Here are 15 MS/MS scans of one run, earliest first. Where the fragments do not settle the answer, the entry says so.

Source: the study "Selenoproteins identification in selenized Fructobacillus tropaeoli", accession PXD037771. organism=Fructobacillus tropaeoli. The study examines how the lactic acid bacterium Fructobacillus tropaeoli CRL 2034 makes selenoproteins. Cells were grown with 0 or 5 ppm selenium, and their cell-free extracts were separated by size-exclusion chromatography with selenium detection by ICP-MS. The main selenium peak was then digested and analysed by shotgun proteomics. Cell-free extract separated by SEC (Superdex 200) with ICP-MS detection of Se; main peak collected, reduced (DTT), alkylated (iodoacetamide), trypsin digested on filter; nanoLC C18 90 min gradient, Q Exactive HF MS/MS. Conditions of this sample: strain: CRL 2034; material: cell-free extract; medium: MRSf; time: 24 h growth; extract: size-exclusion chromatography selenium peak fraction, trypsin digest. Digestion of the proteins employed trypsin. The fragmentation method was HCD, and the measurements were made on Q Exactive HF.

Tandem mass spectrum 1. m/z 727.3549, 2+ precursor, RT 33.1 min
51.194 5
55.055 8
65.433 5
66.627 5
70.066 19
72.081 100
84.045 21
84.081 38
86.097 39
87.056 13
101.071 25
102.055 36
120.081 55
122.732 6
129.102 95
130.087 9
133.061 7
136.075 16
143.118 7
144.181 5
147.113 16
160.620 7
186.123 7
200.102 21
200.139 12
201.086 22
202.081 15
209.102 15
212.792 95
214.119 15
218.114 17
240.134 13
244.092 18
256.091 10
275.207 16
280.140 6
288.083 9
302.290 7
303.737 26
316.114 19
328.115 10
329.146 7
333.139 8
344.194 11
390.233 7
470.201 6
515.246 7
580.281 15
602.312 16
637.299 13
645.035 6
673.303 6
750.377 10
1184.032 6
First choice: AHASNVGIASNVDQA
Match confidence: 95%
Other possibilities: none
Fragment matches:
  72.081 imm. V
  84.045 imm. Q-NH3
  86.097 imm. L/I
  87.056 imm. N
  101.071 imm. Q
  200.102 y2-H2O
  201.086 y2-NH3
  209.102 b2
  218.114 y2
  280.140 b3
  316.114 y3-NH3
  329.146 internal-NVD
  333.139 y3
  580.281 b6
  637.299 b7

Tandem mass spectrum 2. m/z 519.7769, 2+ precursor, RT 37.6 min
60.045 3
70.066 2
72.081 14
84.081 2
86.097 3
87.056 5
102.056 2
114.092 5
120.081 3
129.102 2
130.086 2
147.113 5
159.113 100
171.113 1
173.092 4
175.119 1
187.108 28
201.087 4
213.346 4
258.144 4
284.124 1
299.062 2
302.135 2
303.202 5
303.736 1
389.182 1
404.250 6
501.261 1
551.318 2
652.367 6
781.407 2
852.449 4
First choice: SVAETFTGVK
Match confidence: 99%
Other possibilities: none
Fragment matches:
  60.045 a1
  72.081 imm. V
  84.081 imm. K-NH3
  102.056 imm. E
  120.081 imm. F
  129.102 y1-H2O
  130.086 y1-NH3
  147.113 y1
  159.113 a2
  171.113 internal-VA
  173.092 internal-AE-CO
  187.108 b2
  201.087 internal-AE
  258.144 b3
  284.124 internal-AET-H2O
  302.135 internal-AET
  303.202 y3
  404.250 y4
  551.318 y5
  652.367 y6
  781.407 y7
  852.449 y8

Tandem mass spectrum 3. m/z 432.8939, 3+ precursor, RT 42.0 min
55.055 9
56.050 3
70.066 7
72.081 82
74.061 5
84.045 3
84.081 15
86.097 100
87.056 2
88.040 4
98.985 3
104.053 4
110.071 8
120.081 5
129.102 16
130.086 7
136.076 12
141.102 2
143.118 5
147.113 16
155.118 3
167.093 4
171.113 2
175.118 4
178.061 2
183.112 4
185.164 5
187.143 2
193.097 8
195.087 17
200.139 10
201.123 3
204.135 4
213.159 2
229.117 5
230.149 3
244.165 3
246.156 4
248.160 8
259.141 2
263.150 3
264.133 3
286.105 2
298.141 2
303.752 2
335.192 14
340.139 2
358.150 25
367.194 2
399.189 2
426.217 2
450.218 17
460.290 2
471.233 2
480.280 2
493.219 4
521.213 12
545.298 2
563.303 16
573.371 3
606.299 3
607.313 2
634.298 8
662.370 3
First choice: GHYYLVLDSTK picked at isotope +1
Match confidence: 99%
Other possibilities: none
Fragment matches:
  72.081 imm. V
  74.061 y1^2+
  84.081 imm. K-NH3
  86.097 imm. L/I
  88.040 imm. D
  110.071 imm. H
  129.102 y1-H2O
  130.086 y1-NH3
  136.076 imm. Y
  147.113 y1
  167.093 a2
  185.164 internal-LV-CO
  195.087 b2
  201.123 internal-LD-CO
  213.159 internal-LV
  229.117 internal-LD
  230.149 y2-H2O
  248.160 y2
  335.192 y3
  340.139 b3-H2O
  358.150 b3
  450.218 y4
  493.219 a4
  521.213 b4
  563.303 y5
  606.299 a5
  634.298 b5
  662.370 y6

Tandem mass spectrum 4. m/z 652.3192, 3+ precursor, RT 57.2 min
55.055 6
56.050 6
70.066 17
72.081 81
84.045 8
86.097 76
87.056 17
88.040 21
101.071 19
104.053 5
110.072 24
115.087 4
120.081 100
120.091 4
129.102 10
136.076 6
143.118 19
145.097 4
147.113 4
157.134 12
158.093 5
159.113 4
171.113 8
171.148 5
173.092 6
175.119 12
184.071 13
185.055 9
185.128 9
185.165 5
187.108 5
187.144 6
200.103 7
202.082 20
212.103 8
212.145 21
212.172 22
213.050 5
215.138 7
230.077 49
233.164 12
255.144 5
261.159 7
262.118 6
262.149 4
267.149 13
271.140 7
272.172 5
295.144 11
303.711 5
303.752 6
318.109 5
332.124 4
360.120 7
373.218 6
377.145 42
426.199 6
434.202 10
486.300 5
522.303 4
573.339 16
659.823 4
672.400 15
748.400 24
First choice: NDFFIAAQYHPEFISR
Match confidence: 75%
Other possibilities: none
Fragment matches:
  70.066 imm. P
  84.045 imm. E-H2O
  86.097 imm. L/I
  87.056 a1
  88.040 imm. D
  101.071 imm. Q
  110.072 imm. H
  120.081 imm. F
  136.076 imm. Y
  157.134 internal-IA-CO
  158.093 y1-NH3
  175.119 y1
  185.128 internal-IA
  200.103 internal-AQ
  202.082 a2
  213.050 b2-NH3
  230.077 b2
  233.164 internal-FI-CO
  261.159 internal-FI
  262.149 y2
  267.149 internal-FF-CO
  271.140 internal-AAQ
  295.144 internal-FF
  360.120 b3-NH3
  377.145 b3
  434.202 internal-AAQY
  522.303 y4
  659.823 y11^2+
  748.400 y6

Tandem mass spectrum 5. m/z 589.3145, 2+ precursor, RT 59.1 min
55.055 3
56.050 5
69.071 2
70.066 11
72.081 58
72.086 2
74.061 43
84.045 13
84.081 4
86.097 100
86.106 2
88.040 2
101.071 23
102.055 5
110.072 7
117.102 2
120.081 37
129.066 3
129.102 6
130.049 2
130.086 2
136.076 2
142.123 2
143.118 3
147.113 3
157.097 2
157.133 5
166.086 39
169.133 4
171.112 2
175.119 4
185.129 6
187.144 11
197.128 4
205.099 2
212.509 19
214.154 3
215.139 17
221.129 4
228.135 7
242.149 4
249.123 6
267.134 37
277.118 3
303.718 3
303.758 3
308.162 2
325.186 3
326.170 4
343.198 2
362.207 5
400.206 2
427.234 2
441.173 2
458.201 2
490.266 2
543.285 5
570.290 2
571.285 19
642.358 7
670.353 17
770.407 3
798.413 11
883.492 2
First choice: DREGIVQLTF
Match confidence: 99%
Other possibilities: none
Fragment matches:
  72.081 imm. V
  74.061 imm. T
  84.045 imm. E-H2O
  86.097 imm. L/I
  88.040 a1
  101.071 imm. Q
  102.055 imm. E
  120.081 imm. F
  143.118 internal-GI-CO
  166.086 y1
  171.112 internal-GI
  187.144 internal-LT-CO
  197.128 internal-LT-H2O
  214.154 internal-QL-CO
  215.139 internal-LT
  228.135 internal-VQ
  242.149 internal-QL
  249.123 y2-H2O
  267.134 y2
  325.186 internal-QLT-H2O
  343.198 internal-QLT
  362.207 y3-H2O
  441.173 b4-NH3
  458.201 b4
  490.266 y4-H2O
  571.285 b5
  642.358 a6
  670.353 b6
  798.413 b7

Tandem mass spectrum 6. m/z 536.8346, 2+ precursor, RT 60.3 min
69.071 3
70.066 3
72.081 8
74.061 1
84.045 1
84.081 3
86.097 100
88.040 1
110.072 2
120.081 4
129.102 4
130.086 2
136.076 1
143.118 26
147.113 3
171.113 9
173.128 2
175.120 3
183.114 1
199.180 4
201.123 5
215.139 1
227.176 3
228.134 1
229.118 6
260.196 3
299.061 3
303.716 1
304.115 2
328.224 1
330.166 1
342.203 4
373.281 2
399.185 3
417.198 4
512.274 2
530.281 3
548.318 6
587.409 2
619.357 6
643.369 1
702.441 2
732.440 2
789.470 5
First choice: GLISDTLLLK
Match confidence: 90%
Other possibilities: none
Fragment matches:
  74.061 imm. T
  84.081 imm. K-NH3
  86.097 imm. L/I
  88.040 imm. D
  129.102 y1-H2O
  130.086 y1-NH3
  143.118 a2
  147.113 y1
  171.113 b2
  173.128 internal-IS-CO
  183.114 internal-IS-H2O
  199.180 internal-LI-CO
  201.123 internal-IS
  215.139 internal-TL
  227.176 internal-LI
  260.196 y2
  304.115 internal-SDT
  328.224 internal-TLL
  330.166 internal-DTL
  373.281 y3
  417.198 internal-ISDT
  587.409 y5
  702.441 y6
  789.470 y7

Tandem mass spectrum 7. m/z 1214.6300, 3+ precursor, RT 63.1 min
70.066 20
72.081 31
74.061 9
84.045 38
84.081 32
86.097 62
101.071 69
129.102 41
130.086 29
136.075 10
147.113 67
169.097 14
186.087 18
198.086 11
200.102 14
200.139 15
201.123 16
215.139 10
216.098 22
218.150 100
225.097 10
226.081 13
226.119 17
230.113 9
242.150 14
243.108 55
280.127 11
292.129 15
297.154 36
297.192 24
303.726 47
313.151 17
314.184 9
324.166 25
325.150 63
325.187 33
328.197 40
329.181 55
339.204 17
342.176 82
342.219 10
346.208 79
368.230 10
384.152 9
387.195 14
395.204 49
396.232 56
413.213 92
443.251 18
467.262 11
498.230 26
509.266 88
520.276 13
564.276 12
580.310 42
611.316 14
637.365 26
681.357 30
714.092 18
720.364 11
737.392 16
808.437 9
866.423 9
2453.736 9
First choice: QNVAPAGVAIQPSQGQITLDLSQLTQDGQTAYQAK picked at isotope +2
Match confidence: 85%
Other possibilities: none
Fragment matches:
  70.066 imm. P
  72.081 imm. V
  74.061 y1^2+
  84.045 imm. Q-NH3
  84.081 imm. K-NH3
  86.097 imm. L/I
  101.071 a1
  129.102 y1-H2O
  130.086 y1-NH3
  136.075 imm. Y
  147.113 y1
  169.097 internal-AP
  186.087 internal-QG
  198.086 internal-SQ-H2O
  200.102 internal-QA
  200.139 y2-H2O
  201.123 y2-NH3
  215.139 internal-IT
  216.098 internal-SQ
  218.150 y2
  225.097 b2-H2O
  226.081 b2-NH3
  226.119 internal-QP
  230.113 internal-TQ
  242.150 internal-IQ
  243.108 b2
  292.129 internal-YQ
  297.154 internal-APAG
  313.151 internal-QPS
  314.184 a3
  324.166 b3-H2O
  325.150 b3-NH3
  325.187 internal-PAGV
  328.197 y3-H2O
  329.181 y3-NH3
  339.204 internal-IQP
  342.176 b3
  346.208 y3
  395.204 b4-H2O
  413.213 b4
  443.251 internal-ITLD
  498.230 internal-PSQGQ
  509.266 y4
  564.276 b6-NH3
  580.310 y5
  611.316 internal-PSQGQI
  681.357 y6
  720.364 b8-NH3
  737.392 b8
  808.437 b9

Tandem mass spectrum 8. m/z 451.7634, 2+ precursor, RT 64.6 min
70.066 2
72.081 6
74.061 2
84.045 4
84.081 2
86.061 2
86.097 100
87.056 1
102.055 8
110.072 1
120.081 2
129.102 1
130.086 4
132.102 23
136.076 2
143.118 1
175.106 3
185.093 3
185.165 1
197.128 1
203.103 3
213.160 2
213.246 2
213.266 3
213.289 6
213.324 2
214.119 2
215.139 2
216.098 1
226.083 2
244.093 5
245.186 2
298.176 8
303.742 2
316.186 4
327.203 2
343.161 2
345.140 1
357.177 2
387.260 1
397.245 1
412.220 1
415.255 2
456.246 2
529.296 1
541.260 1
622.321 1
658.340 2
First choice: TTLVNELL
Match confidence: 99%
Other possibilities: none
Fragment matches:
  72.081 imm. V
  74.061 a1
  84.045 imm. E-H2O
  86.097 imm. L/I
  87.056 imm. N
  102.055 imm. E
  132.102 y1
  175.106 a2
  185.093 b2-H2O
  185.165 internal-LV-CO
  197.128 internal-TL-H2O
  203.103 b2
  213.160 internal-LV
  214.119 internal-VN
  215.139 internal-TL
  216.098 internal-NE-CO
  226.083 internal-NE-H2O
  244.093 internal-NE
  245.186 y2
  298.176 b3-H2O
  316.186 b3
  327.203 internal-LVN
  343.161 internal-VNE
  357.177 internal-NEL
  387.260 a4
  397.245 b4-H2O
  415.255 b4
  456.246 internal-LVNE
  529.296 b5
  658.340 b6

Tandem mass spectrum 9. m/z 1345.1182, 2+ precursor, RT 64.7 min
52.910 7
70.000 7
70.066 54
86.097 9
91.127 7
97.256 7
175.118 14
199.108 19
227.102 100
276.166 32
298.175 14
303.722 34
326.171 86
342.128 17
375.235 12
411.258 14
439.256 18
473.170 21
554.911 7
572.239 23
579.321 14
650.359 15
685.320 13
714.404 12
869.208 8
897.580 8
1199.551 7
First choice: MDPEVLYNQDLDQAYQDAGFVTR picked at isotope +1
Match confidence: 90%
Other possibilities: none
Fragment matches:
  70.066 imm. P
  86.097 imm. L/I
  175.118 y1
  276.166 y2
  326.171 internal-PEV
  342.128 internal-DPE
  375.235 y3
  439.256 internal-PEVL
  473.170 b4
  572.239 b5
  579.321 y5
  650.359 y6
  685.320 b6

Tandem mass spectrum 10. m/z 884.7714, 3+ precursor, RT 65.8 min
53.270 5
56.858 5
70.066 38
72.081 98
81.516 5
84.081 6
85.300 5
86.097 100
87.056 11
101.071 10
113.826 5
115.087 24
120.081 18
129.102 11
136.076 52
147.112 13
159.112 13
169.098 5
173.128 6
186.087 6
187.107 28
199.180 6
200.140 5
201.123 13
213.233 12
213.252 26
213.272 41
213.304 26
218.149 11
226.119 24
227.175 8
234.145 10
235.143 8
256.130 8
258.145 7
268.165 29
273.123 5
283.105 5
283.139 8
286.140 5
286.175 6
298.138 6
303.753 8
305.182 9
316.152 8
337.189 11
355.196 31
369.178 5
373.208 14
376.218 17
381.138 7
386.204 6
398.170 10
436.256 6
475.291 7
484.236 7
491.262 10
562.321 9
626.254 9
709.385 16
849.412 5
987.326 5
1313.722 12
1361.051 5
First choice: LSGQGEDGVNGGPQGDLYVVFSVAASK picked at isotope +1
Match confidence: 85%
Other possibilities: none
Fragment matches:
  70.066 imm. P
  72.081 imm. V
  84.081 imm. K-NH3
  86.097 imm. L/I
  87.056 imm. N
  101.071 imm. Q
  120.081 imm. F
  129.102 y1-H2O
  136.076 imm. Y
  147.112 y1
  159.112 internal-SV-CO
  169.098 internal-SV-H2O
  173.128 a2
  186.087 internal-GQ
  187.107 internal-SV
  201.123 b2
  226.119 internal-PQ
  234.145 y2
  258.145 b3
  283.139 internal-GPQ
  286.140 internal-GDL
  305.182 y3
  355.196 y7^2+
  369.178 b4-NH3
  376.218 y4
  386.204 b4
  398.170 internal-PQGD
  475.291 y5
  562.321 y6
  709.385 y7

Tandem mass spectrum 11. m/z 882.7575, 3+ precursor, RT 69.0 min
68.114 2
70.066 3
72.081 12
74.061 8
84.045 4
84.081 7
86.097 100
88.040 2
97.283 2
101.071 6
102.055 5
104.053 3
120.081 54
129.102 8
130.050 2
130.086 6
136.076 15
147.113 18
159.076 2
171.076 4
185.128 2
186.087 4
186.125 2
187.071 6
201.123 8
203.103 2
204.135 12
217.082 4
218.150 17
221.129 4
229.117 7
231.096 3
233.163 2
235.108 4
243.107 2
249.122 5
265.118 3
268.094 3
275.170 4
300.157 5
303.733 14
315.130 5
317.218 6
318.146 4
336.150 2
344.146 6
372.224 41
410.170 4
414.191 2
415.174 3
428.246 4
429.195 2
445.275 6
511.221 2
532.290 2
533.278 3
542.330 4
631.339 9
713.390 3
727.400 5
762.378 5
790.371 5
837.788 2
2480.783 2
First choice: RLFDEELADLDTSFTEMGEQVAK picked at isotope +2
Match confidence: 90%
Other possibilities: none
Fragment matches:
  72.081 imm. V
  74.061 y1^2+
  84.045 imm. E-H2O
  84.081 imm. K-NH3
  86.097 imm. L/I
  88.040 imm. D
  101.071 imm. Q
  102.055 imm. E
  104.053 imm. M
  120.081 imm. F
  129.102 y1-H2O
  130.086 y1-NH3
  147.113 y1
  159.076 internal-AD-CO
  185.128 internal-LA
  187.071 internal-AD
  201.123 y2-NH3
  203.103 internal-TE-CO
  217.082 internal-DT
  218.150 y2
  221.129 internal-FT-CO
  229.117 internal-DL
  231.096 internal-TE
  235.108 internal-SF
  249.122 internal-FT
  300.157 internal-LAD
  315.130 internal-GEQ
  317.218 y3
  344.146 internal-DLD
  428.246 y4-NH3
  429.195 internal-ELAD
  445.275 y4
  532.290 b4
  631.339 y6
  762.378 y7
  790.371 b6

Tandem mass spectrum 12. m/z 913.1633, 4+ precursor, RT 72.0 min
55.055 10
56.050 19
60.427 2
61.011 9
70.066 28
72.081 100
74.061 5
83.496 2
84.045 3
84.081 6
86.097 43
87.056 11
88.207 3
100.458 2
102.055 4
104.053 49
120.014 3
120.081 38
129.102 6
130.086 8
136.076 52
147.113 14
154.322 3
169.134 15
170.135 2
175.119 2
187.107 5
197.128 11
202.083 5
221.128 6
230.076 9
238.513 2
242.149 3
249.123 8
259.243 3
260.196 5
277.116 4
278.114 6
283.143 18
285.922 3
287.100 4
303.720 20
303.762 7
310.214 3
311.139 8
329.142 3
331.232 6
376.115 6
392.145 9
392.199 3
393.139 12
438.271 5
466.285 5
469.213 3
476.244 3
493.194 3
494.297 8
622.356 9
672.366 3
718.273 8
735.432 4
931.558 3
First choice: YFNDTDTMYNDVVN[Deamidated]GNSAATFEDMPVIQYAIK picked at isotope +2
Match confidence: 55%
Other possibilities: YFNDTDTMYN[Deamidated]DVVNGNSAATFEDMPVIQYAIK picked at isotope +2 [10%]; YFNDTDTMYNDVVNGN[Deamidated]SAATFEDMPVIQYAIK picked at isotope +2 [10%]; YFN[Deamidated]DTDTMYNDVVNGNSAATFEDMPVIQYAIK picked at isotope +2 [10%]
Fragment matches (best match):
  70.066 imm. P
  72.081 imm. V
  74.061 y1^2+
  84.045 imm. E-H2O
  84.081 imm. K-NH3
  86.097 imm. L/I
  87.056 imm. N
  102.055 imm. E
  104.053 imm. M
  120.081 imm. F
  129.102 y1-H2O
  130.086 y1-NH3
  136.076 imm. Y
  147.113 y1
  169.134 internal-PV-CO
  197.128 internal-PV
  202.083 internal-NS
  221.128 internal-TF-CO
  230.076 internal-ND
  242.149 internal-IQ
  249.123 internal-TF
  260.196 y2
  277.116 internal-FE
  278.114 internal-YN
  283.143 a2
  287.100 internal-N[Deamidated]GN
  310.214 internal-PVI
  311.139 b2
  331.232 y3
  376.115 internal-EDM
  392.145 internal-FED
  393.139 internal-YND
  438.271 internal-PVIQ
  466.285 y8^2+
  493.194 internal-TFED
  494.297 y4
  622.356 y5
  735.432 y6
  931.558 y8

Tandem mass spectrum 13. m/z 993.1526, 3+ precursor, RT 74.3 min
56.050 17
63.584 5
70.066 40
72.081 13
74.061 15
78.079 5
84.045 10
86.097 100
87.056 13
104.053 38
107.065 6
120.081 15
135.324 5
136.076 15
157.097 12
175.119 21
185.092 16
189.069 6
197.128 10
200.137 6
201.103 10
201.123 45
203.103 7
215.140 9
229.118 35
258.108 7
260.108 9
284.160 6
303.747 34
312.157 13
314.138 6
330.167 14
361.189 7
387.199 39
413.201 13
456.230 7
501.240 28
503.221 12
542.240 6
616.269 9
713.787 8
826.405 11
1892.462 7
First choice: DLTTEQAATLAGM[Oxidation]LTNPSGFNPIDNPDR picked at isotope +2
Match confidence: 80%
Other possibilities: DLTTEQAATLAGM[Oxidation]LTNPSGFN[Deamidated]PIDNPDR picked at isotope +1 [5%]
A deamidated peptide is hard to tell from a heavier isotope of the unmodified one.
Fragment matches (best match):
  70.066 imm. P
  74.061 imm. T
  84.045 imm. E-H2O
  86.097 imm. L/I
  87.056 imm. N
  104.053 imm. M
  120.081 imm. F
  157.097 internal-PS-CO
  175.119 y1
  185.092 internal-PS
  197.128 internal-LT-H2O
  201.123 a2
  203.103 internal-TT
  215.140 internal-LT
  229.118 b2
  258.108 internal-EQ
  312.157 b3-H2O
  330.167 b3
  387.199 y3
  413.201 b4-H2O
  501.240 y4
  503.221 internal-PSGFN
  542.240 b5-H2O
  616.269 y5
  826.405 y7

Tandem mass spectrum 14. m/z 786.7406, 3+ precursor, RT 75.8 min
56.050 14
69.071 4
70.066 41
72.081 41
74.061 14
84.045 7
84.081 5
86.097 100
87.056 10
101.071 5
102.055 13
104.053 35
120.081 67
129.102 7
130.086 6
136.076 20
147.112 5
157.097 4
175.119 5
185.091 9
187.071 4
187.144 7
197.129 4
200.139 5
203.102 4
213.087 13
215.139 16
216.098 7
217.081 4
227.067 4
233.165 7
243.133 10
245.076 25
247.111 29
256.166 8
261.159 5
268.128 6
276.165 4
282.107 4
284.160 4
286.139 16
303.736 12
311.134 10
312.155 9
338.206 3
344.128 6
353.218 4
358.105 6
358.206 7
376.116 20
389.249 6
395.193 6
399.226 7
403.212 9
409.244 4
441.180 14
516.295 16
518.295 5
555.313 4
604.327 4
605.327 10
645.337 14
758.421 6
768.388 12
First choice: TTTIGVVMPDVTNIFYSELTR picked at isotope +1
Match confidence: 85%
Other possibilities: none
Fragment matches:
  70.066 imm. P
  72.081 imm. V
  74.061 a1
  84.045 imm. E-H2O
  86.097 imm. L/I
  87.056 imm. N
  102.055 imm. E
  104.053 imm. M
  120.081 imm. F
  129.102 internal-GV-CO
  136.076 imm. Y
  157.097 internal-GV
  175.119 y1
  185.091 b2-H2O
  187.144 internal-TI-CO
  197.129 internal-TI-H2O
  203.102 b2
  213.087 internal-PD
  215.139 internal-TI
  216.098 internal-TN
  217.081 internal-SE
  233.165 internal-IF-CO
  243.133 internal-EL
  256.166 internal-GVV
  261.159 internal-IF
  276.165 y2
  286.139 b3-H2O
  312.155 internal-PDV
  344.128 internal-MPD
  389.249 y3
  399.226 b4-H2O
  518.295 y4
  555.313 b6-H2O
  605.327 y5
  768.388 y6

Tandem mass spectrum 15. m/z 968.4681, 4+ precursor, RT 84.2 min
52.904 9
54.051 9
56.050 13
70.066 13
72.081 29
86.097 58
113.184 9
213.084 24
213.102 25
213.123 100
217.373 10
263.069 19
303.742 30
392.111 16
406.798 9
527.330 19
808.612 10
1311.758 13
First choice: M[Oxidation]DEATIVAGFLHDIVEDTPVSLEDVTEHFDPVVGR picked at isotope +2
Match confidence: 60%
Other possibilities: none
Fragment matches:
  70.066 imm. P
  72.081 imm. V
  86.097 imm. L/I
  263.069 b2
  392.111 b3
  527.330 y5